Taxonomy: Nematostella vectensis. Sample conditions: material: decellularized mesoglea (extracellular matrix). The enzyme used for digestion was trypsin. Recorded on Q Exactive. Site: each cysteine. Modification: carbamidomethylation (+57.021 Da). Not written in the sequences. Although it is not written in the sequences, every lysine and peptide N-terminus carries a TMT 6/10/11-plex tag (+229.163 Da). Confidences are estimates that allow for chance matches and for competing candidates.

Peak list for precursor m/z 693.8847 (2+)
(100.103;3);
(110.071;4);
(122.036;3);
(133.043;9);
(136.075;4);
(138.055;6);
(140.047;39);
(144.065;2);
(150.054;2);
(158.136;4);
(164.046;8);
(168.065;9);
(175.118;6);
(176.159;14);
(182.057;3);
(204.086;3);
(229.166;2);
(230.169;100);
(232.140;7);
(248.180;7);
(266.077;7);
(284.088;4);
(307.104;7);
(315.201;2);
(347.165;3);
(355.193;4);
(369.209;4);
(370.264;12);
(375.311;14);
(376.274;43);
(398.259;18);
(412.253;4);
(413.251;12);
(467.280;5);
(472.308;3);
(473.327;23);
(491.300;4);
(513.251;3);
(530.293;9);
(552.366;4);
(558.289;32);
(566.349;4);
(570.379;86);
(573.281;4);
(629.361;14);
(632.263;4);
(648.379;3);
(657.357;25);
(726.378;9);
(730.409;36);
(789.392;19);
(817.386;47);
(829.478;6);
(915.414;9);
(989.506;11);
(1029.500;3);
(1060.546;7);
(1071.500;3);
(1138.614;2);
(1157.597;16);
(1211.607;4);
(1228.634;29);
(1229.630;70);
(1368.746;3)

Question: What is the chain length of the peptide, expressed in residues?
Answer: It contains 8 residues.

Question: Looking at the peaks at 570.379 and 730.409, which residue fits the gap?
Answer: A gap of 160.030 fits cysteine (C) with carbamidomethylation, residue mass 160.031.

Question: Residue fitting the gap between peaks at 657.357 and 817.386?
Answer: Observed 160.029, residue mass 160.031, matched to cysteine (C) with carbamidomethylation.

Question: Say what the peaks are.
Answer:
y1: 376.274
y2: 473.327
y3: 570.379
y4: 730.409
y5: 829.478
y6: 989.506
y7: 1060.546
b2: 398.259
b3: 558.289
b4: 657.357
b5: 817.386
y3-H2O: 552.366
a2: 370.264
a3: 530.293
a4: 629.361
a5: 789.392
Imm-C(cam): 133.043
intact tag: 230.169

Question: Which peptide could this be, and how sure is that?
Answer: PACVCPPK (confident, 99%)

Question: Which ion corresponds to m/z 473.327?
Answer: m/z 473.327 represents y2, namely the last 2 residues (PK), charge 1+.

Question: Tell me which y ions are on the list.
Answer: y1, y2, y3, y4, y5, y6 and y7.

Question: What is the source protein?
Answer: Kazal-like domain-containing protein (NEMVEDRAFT_v1g52972, A7S7C7), residues 149 to 156; it is shared, with other genes numbering 1.

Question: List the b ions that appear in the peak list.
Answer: b2, b3, b4 and b5.